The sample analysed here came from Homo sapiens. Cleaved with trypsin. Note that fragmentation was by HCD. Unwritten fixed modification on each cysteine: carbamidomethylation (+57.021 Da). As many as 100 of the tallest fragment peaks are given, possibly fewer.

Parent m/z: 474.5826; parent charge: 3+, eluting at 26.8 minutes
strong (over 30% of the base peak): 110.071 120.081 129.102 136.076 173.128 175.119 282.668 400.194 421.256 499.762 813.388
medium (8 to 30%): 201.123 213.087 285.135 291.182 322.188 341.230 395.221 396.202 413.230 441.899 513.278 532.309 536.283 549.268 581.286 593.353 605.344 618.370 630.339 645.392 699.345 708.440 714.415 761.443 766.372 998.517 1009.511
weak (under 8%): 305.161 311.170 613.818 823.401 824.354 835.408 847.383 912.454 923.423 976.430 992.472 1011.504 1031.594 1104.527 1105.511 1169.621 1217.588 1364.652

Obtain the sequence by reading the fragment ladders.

The precursor ion (m/z 474.5826, charge 3+) has a neutral mass of 1420.726 Da.

y-ion ladder, read starting at the C-terminus, from H2O plus a proton (19.018):
y1 175.119: +156.101 = R
y2 322.188: +147.069 = F
y3 421.256: +99.068 = V
y4 536.283: +115.027 = D
y5 699.345: +163.062 = Y
y6 813.388: +114.043 = N
y7 912.454: +99.066 = V
y8 1009.511: +97.057 = P
MH+ minus the last y ion: 412.22 = a gap that this step does not resolve

Result: <gap 412.22>PVNYDVFR, incomplete where a mass is shown.

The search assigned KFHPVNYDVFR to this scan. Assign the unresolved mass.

412.22: KFH, 412.222 by calculation
Calculated mass 1420.725 Da; observed 1420.726 Da.

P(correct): 0.99
What each peak is: 110.071 imm(H); 120.081 imm(F); 136.076 imm(Y); 175.119 y1; 285.135 int(FH); 305.161 y2-NH3; 311.170 int(PVN); 322.188 y2; 395.221 b3-H2O; 396.202 b3-NH3; 413.230 b3; 421.256 y3; 536.283 y4; 699.345 y5; 813.388 y6; 912.454 y7; 1009.511 y8